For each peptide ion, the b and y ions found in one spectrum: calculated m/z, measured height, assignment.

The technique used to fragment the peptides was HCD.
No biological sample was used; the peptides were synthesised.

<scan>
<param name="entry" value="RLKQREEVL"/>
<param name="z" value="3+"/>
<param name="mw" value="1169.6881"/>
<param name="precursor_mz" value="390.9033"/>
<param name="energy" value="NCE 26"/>
<masses>132.102 231.170 341.727 406.248 470.770 520.304</masses>
<heights>0.21 0.02 0.01 0.04 1.00 0.62</heights>
<assignment>"y1" "y2" "b5^2" "b6^2" "b7^2" "b8^2"</assignment>
</scan>

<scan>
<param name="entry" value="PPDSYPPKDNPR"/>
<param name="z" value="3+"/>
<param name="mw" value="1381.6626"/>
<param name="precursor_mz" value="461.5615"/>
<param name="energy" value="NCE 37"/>
<masses>175.119 195.113 272.172 310.140 363.698 386.215 397.172 412.225 493.756 501.242 537.272 560.235 594.786 629.337 643.312 726.389 823.442 986.505 1073.537 1188.564</masses>
<heights>0.15 0.05 0.15 0.09 0.33 0.44 0.19 0.58 0.02 0.30 0.01 0.38 0.07 0.33 0.07 1.00 0.85 0.04 0.10 0.07</heights>
<assignment>"y1" "b2" "y2" "b3" "y6^2" "y3" "b4" "y7^2" "y8^2" "y4" "y9^2" "b5" "y10^2" "y5" "y11^2" "y6" "y7" "y8" "y9" "y10"</assignment>
</scan>

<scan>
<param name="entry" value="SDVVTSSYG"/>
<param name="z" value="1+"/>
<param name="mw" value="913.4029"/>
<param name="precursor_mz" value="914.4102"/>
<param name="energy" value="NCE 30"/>
<masses>203.066 239.103 302.135 326.135 401.203 413.167 502.251 514.214 589.283 613.283 839.378</masses>
<heights>0.07 0.15 1.00 0.14 0.32 0.03 0.27 0.08 0.02 0.03 0.05</heights>
<assignment>"b2" "y2" "b3" "y3" "b4" "y4" "b5" "y5" "b6" "y6" "b8"</assignment>
</scan>

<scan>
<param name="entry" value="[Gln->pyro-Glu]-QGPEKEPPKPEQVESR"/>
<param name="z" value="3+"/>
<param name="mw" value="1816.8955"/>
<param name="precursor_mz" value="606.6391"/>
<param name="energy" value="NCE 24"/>
<masses>262.151 266.114 375.177 395.156 422.712 486.759 487.751 490.262 523.251 535.285 536.277 583.812 600.798 618.321 648.333 652.294 712.381 747.363 749.346 778.883 844.416 846.399 972.511 974.494</masses>
<heights>0.30 0.03 0.04 0.10 0.71 0.04 0.06 0.03 0.10 0.05 0.04 1.00 0.05 0.09 0.21 0.50 0.10 0.06 0.11 0.27 0.43 0.04 0.02 0.20</heights>
<assignment>"y2" "b3" "b7^2" "b4" "y7^2" "y8^2" "b9^2" "y4" "b5" "y9^2" "b10^2" "y10^2" "b11^2" "y5" "y11^2" "b6" "y12^2" "y6" "b7" "b14^2" "y7" "b8" "y8" "b9"</assignment>
</scan>